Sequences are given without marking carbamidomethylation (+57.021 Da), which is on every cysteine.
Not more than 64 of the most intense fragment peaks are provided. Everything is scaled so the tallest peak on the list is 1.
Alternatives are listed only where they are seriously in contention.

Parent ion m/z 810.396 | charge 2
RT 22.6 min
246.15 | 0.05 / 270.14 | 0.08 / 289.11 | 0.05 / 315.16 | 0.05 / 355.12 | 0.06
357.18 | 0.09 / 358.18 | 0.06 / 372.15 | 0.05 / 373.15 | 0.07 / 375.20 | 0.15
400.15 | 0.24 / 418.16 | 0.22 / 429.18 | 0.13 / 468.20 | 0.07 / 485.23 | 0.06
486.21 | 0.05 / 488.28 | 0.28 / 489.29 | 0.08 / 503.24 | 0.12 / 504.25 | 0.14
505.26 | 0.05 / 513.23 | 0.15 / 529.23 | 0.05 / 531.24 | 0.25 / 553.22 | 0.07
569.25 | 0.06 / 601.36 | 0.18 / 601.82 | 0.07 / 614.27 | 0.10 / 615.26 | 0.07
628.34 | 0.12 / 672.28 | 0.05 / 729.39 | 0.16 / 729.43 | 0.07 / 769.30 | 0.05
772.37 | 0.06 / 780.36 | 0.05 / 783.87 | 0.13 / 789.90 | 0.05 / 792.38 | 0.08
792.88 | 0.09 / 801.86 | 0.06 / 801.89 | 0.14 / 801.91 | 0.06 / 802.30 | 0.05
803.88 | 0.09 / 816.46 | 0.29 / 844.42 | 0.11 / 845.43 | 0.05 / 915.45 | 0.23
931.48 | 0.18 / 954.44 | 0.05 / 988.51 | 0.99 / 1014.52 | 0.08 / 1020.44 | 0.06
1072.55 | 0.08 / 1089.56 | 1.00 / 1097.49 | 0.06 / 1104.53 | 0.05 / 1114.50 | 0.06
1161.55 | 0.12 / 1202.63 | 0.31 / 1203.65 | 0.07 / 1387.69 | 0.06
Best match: ESSNLTGDSQILEAR - 0.99
Chemical formula: C65H110N20O28; Explained intensity: 61%; Cleavages seen: 10 of 14; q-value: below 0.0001; Taxon: Mus musculus; Precursor neutral mass: 1618.777 Da; Order not shown by the fragments: E1-N4, A14-R15
Explained peaks:
m/z 246.15: y2
m/z 375.20: y3
m/z 488.28: y4
m/z 601.36: y5
m/z 729.43: y6
m/z 816.46: y7
m/z 931.48: y8
m/z 988.51: y9
m/z 1089.56: y10
m/z 1202.63: y11
m/z 601.82: y11^2+
m/z 418.16: b4
m/z 531.24: b5
m/z 358.18: y3-NH3
m/z 400.15: b4-H2O
m/z 513.23: b5-H2O
m/z 614.27: b6-H2O
m/z 615.26: b6-NH3
m/z 672.28: b7-NH3
m/z 1114.50: b11-H2O
m/z 503.24: a5
m/z 801.89: precursor-NH3^2+
m/z 289.11: int. SSN

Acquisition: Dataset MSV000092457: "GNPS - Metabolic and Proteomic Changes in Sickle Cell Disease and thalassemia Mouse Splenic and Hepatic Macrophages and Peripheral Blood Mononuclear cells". Derived from Mus musculus. The sample: material: spleen macrophages; health: beta-thalassemia; genotype: Hbbth3/+ (heterozygous beta1/beta2 globin deletion). The peptides result from digestion with trypsin. The instrument used was timsTOF Pro 2.